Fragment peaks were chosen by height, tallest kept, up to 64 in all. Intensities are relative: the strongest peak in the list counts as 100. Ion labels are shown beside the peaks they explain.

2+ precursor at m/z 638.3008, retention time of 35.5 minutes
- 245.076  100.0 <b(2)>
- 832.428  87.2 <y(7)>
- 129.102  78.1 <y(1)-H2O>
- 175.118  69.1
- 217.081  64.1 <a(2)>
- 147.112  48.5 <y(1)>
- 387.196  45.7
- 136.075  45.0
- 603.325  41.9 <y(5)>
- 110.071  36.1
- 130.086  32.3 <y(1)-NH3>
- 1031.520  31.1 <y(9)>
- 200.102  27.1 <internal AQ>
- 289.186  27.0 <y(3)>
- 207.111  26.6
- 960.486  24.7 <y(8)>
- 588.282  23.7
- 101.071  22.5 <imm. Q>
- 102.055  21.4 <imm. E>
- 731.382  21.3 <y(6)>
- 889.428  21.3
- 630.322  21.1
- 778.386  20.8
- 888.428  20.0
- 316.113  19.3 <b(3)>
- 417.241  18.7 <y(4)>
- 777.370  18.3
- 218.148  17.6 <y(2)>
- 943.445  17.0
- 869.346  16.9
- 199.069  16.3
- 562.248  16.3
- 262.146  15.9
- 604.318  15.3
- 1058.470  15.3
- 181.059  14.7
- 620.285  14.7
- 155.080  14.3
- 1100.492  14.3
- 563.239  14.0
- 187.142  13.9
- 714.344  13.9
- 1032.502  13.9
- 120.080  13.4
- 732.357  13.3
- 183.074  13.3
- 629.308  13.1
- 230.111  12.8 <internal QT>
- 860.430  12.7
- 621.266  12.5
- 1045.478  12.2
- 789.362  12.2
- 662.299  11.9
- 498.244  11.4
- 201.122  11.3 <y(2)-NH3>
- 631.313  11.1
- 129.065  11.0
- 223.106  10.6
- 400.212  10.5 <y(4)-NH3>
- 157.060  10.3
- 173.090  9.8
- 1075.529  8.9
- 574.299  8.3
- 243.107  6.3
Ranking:
#1 DEAQTQWQAAK (99%)
Formula: C54H82N16O20; Error: -1.6 ppm; Explained intensity: 48%; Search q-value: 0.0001; From protein: Uncharacterized protein (VC_1607, Q9KRM9); Protein positions: 148-158; Taxon: Vibrio cholerae; Measured neutral mass: 1274.587 Da; Order not fixed by the main ion series: D1-E2

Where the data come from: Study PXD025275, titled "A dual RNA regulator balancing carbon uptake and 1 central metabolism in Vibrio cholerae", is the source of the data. Sample organism: Vibrio cholerae O1 biovar El Tor str. N16961. Sample conditions: material: cell lysate immunoprecipitate; genotype: wild type with SPA-tagged vcdP over-expression plasmid; treatment: anti-FLAG pull-down; medium: LB; time: mid-log phase. The peptides result from digestion with trypsin. Fragmentation: HCD; instrument: Q Exactive Plus.